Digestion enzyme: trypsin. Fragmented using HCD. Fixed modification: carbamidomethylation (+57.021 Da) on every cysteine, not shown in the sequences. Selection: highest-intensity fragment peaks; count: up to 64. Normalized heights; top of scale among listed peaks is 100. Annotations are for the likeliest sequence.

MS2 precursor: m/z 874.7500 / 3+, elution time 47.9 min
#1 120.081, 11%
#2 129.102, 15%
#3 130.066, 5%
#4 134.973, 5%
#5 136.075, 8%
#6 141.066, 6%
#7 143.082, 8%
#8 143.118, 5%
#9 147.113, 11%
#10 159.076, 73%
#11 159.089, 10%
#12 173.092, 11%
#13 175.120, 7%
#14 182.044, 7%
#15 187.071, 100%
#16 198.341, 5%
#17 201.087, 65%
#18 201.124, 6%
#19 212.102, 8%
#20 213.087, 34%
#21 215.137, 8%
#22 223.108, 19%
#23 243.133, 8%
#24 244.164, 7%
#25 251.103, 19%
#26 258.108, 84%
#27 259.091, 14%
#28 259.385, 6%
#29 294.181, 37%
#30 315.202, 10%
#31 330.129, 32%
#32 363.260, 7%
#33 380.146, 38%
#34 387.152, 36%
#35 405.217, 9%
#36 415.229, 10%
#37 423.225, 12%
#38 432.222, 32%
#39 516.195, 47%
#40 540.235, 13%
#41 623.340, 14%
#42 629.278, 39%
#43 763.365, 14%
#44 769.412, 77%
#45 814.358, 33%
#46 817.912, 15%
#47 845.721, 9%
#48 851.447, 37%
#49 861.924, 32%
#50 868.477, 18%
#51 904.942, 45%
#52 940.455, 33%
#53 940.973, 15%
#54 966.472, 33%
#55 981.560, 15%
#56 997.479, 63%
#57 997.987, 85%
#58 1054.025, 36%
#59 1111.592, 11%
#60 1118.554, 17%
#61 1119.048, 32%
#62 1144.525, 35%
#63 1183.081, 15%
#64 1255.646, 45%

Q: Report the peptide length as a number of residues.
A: 23 amino acid residues.

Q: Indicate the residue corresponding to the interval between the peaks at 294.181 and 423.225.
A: The gap comes to 129.044. The residue that fits is glutamate (E), residue mass 129.043.

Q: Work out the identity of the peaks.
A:
147.11  y1 +K
294.18  y2 +F
423.23  y3 +E
623.34  y5 +TV
851.45  y7 +EV
966.47  y8 +D
817.91  y13++
904.94  y15++ +SS
940.46  y16++ +A
997.48  y17++ +N
1054.03  y18++ +L
1118.55  y19++ +E
1183.08  y20++ +E
187.07  b2 +DA
258.11  b3 +A
387.15  b4 +E
516.20  b5 +E
629.28  b6 +L
814.36  b8 +NA
1144.53  b11 +SSR
129.10  y1-H2O
405.22  y3-H2O
159.08  a2
143.08  AA internal
173.09  AE-CO internal
201.09  AE internal
201.12  VT internal
215.14  EL-CO internal
243.13  EL internal
259.09  EE internal
330.13  AEE internal
120.08  imm F
159.09  imm W
997.99  y17++ 13C
1119.05  y19++ 13C

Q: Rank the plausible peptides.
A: DAAEELNASSRPQTWDEVTVEFK [secure, 99%]

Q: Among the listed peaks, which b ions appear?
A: b2, b3, b4, b5, b6, b8 and b11.

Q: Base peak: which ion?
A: The ion observed at m/z 187.071 is b2. It represents the first 2 residues (DA), charge 1+.